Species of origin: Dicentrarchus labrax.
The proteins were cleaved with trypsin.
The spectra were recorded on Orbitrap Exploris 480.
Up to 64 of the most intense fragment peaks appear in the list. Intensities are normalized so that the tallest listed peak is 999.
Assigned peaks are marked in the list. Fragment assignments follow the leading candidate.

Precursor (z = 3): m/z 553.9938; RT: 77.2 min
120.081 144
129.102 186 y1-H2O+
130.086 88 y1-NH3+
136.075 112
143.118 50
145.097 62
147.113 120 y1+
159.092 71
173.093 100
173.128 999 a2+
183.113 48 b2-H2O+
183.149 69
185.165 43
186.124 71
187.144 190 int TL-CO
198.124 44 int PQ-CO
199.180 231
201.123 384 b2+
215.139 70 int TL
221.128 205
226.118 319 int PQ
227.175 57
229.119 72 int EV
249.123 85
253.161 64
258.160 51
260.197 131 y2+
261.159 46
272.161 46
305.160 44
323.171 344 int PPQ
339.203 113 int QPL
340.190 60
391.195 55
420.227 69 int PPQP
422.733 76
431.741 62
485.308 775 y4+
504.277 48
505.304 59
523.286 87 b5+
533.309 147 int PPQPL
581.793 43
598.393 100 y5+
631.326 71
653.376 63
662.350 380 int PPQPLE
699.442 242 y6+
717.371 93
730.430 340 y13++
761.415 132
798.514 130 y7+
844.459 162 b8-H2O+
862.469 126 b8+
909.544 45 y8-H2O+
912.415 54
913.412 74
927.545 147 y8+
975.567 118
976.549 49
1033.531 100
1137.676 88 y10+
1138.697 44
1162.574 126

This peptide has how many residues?
Its length is 15 residues.

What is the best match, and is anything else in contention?
TVPPQPLEVTLPQIK (99%)

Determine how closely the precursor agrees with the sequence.
theoretical_mz=553.9942; error=-0.7 ppm.

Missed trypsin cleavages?
None.

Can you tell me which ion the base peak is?
m/z 173.128 = a2+; the first 2 residues (TV), charge 1+, minus CO.